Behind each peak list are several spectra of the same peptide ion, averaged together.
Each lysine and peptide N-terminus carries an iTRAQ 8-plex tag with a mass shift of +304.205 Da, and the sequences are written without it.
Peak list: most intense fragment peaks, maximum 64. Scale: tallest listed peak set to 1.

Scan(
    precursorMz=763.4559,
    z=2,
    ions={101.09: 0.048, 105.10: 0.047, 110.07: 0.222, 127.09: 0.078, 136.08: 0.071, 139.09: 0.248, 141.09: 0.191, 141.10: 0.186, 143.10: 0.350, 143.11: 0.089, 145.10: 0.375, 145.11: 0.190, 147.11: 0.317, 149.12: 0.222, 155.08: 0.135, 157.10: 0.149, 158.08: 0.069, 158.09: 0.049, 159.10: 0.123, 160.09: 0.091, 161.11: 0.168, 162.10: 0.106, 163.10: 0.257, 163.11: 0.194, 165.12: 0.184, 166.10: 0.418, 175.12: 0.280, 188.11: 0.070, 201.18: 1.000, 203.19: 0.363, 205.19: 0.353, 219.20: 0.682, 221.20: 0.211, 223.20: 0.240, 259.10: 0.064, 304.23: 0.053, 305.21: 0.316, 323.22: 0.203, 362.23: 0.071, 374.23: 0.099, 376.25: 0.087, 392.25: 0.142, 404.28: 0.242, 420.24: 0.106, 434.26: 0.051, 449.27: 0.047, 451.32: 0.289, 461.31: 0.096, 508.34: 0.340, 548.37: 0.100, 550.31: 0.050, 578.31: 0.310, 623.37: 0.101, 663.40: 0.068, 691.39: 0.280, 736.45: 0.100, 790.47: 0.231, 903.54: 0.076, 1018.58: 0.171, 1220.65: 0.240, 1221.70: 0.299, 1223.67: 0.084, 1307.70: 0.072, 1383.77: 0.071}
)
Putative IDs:
1) SGELVLDGK, very high
Modified residues: only the fixed ones
Theoretical neutral mass: 1524.8973 Da
Bonds covered: 8 of 8
From protein: Phosphate-binding protein PstS (pstS, P0AG82)
Taxon: Escherichia coli
Fragment matches:
m/z 451.32: y1
m/z 508.34: y2
m/z 623.37: y3
m/z 736.45: y4
m/z 392.25: b1
m/z 449.27: b2
m/z 578.31: b3
m/z 691.39: b4
m/z 790.47: b5
m/z 1018.58: b7
m/z 550.31: a3
m/z 663.40: a4
m/z 305.21: whole tag

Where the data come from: Source species: Escherichia coli. The experiment used HCD for fragmentation.